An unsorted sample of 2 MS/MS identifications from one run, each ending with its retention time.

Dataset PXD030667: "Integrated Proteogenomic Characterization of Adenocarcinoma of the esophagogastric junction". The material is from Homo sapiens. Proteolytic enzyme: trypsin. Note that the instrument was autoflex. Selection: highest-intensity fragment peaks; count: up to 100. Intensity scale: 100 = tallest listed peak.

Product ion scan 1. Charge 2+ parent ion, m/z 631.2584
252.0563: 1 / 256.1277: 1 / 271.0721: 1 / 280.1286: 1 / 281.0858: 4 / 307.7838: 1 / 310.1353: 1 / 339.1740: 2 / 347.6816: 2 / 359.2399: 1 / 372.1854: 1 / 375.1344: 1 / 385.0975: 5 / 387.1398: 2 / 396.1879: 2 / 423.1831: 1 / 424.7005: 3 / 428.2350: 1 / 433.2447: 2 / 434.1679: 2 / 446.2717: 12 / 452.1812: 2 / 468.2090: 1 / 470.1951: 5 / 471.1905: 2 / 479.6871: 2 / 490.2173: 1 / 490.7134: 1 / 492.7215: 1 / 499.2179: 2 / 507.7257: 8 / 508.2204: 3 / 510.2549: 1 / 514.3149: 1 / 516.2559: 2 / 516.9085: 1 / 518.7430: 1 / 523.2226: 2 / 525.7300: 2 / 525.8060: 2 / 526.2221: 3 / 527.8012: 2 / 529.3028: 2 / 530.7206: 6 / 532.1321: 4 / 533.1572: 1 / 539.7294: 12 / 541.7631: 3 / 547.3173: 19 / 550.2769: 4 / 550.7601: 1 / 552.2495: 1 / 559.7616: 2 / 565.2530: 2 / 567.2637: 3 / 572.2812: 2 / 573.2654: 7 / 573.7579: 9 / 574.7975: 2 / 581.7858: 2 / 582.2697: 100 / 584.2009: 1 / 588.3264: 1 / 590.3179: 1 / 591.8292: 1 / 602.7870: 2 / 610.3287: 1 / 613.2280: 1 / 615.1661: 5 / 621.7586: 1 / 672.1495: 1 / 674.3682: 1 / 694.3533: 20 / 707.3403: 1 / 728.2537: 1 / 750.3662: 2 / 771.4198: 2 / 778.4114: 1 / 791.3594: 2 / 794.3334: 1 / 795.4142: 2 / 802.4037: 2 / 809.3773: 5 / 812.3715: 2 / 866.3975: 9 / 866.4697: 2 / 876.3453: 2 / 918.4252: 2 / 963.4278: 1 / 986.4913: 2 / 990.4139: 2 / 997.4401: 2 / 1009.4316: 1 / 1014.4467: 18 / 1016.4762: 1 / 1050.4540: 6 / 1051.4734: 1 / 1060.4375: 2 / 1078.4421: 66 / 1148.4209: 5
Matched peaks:
y3 +ALR: 359.2399
y4 +S: 446.2717
y5 +T: 547.3173
y6 +M(+15.99): 694.3533
y6(2+): 347.6816
y7 +D: 809.3773
y8 +G: 866.3975
y10 +S(+79.97)D: 1148.4209
b2 +LS(+79.97): 281.0858
y5-18: 529.3028
y7-18: 791.3594
y7-18(2+): 396.1879
y8-64: 802.4037
y8-18(2+): 424.7005
y9-18: 963.4278
y10-98: 1050.4540
y10-98(2+): 525.7300
b9-98: 876.3453
precursor-98(2+): 582.2697
Candidates, best first:
* LS(+79.97)DGDM(+15.99)TSALR - very strong
RT: 24.9 min

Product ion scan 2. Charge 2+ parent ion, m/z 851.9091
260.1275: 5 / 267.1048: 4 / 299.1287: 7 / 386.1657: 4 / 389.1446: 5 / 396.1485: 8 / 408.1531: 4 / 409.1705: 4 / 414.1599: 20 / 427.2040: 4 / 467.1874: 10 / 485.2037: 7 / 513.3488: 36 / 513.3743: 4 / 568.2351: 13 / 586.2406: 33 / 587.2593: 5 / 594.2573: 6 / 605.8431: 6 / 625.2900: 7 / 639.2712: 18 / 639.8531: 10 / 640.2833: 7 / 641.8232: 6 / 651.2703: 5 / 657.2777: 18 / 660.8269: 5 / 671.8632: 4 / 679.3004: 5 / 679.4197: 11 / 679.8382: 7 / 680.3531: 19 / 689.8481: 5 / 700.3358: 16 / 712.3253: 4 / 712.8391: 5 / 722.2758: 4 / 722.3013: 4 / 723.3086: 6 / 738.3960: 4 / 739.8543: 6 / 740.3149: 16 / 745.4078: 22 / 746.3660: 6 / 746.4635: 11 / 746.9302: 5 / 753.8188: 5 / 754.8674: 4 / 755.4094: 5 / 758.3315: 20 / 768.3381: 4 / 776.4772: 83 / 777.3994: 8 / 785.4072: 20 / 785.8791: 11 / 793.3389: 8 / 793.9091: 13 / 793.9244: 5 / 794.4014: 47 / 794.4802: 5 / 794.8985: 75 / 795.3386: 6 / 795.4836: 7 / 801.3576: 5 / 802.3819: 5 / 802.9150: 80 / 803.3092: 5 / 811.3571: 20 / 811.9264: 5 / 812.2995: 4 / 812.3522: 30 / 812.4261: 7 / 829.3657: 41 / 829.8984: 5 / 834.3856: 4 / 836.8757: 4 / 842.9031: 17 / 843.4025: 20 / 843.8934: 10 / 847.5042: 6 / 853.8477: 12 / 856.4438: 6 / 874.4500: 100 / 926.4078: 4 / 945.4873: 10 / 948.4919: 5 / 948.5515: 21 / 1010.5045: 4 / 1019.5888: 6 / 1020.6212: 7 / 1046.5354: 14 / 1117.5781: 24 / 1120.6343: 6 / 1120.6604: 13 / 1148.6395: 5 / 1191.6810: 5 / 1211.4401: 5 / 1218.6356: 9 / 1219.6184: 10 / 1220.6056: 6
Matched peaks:
y4: 513.3488
y5 +S(+79.97): 680.3531
y6 +P: 777.3994
y7 +P: 874.4500
y8 +A: 945.4873
y9 +T: 1046.5354
y10 +A: 1117.5781
y11 +T: 1218.6356
y15(2+): 794.4014
b4: 414.1599
b5 +A: 485.2037
b6 +T: 586.2406
b7 +A: 657.2777
b8 +T: 758.3315
b9 +A: 829.3657
b10 +P: 926.4078
y6-98: 679.4197
y7-98: 776.4772
y7-18: 856.4438
y8-98: 847.5042
y9-98: 948.5515
y10-98: 1019.5888
y11-98: 1120.6343
y12-98: 1191.6810
y13-98(2+): 639.8531
y13-18(2+): 679.8382
y15-98(2+): 745.4078
y15-18(2+): 785.4072
y15-17(2+): 785.8791
b4-18: 396.1485
b5-18: 467.1874
b6-18: 568.2351
b7-18: 639.2712
b8-18: 740.3149
b9-18: 811.3571
b9-17: 812.3522
a4: 386.1657
precursor-98(2+): 802.9150
precursor-18(2+): 842.9031
precursor-17(2+): 843.4025
int(PPS(+79.97)PLK): 700.3358
y15(2+) isotope: 794.8985
Candidates, best first:
* DPNSATATAPPS(+79.97)PLKR - very strong
RT: 26.9 min